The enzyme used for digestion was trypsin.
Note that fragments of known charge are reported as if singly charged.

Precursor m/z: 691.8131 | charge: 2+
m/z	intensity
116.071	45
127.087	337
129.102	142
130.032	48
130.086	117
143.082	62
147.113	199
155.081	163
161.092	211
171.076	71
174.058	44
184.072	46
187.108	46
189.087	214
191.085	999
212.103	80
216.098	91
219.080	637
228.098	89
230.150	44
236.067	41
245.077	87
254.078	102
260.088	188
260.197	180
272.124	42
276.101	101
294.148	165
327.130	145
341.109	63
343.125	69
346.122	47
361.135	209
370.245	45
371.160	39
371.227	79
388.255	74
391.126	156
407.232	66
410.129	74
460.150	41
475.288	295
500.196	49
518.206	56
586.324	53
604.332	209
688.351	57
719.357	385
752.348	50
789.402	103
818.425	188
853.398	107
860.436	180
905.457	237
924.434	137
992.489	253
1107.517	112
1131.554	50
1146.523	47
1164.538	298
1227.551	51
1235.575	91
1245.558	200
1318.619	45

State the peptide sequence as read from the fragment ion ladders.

A precursor at m/z 691.8131 with charge 2+ means a neutral mass of 1381.612 Da.

y series (read from the C-terminus; start 19.018, water plus a proton):
y1 147.113: +128.095 = K
y2 260.197: +113.084 = L/I
y3 388.255: +128.058 = Q
y4 475.288: +87.033 = S
y5 604.332: +129.044 = E
y6 719.357: +115.025 = D
y7 818.425: +99.068 = V
y8 905.457: +87.032 = S
y9 992.489: +87.032 = S
y10 1107.517: +115.028 = D
y11 1164.538: +57.021 = G
y12 1235.575: +71.037 = A
Gap between the last y ion and the whole peptide (MH+): 147.04 = M(+15.99)

b-ion series, N-terminus onward, starting at 1.007 (a proton):
b2 219.080: +218.073 = maybe A + M(+15.99), or M + S; order not shown
b3 276.101: +57.021 = G
b4 391.126: +115.025 = D

M[Oxidation]AGDSSVDESQLK is the matched peptide, and its calculated mass is 1381.603 Da. Caveat: nothing in these steps tells L from I.

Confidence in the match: strong, 90%
Fragment ions:
a2	191.085
b2	219.080
y6	719.357
y11	1164.538
y4	475.288
y9	992.489
y8	905.457
y5	604.332
y1	147.113
int(GDS)	260.088
y7	818.425
y2	260.197
b2-CH4SO	155.081
b4	391.126
b4-CH4SO	327.130
y1-H2O	129.102
y1-NH3	130.086
y10	1107.517
b3	276.101
int(SQ)	216.098
y12	1235.575
int(DE)	245.077
b3-CH4SO	212.103
y3-NH3	371.227
y3	388.255
y5-H2O	586.324
y11-H2O	1146.523
int(SV)	187.108
y3-H2O	370.245
b5-H2O	460.150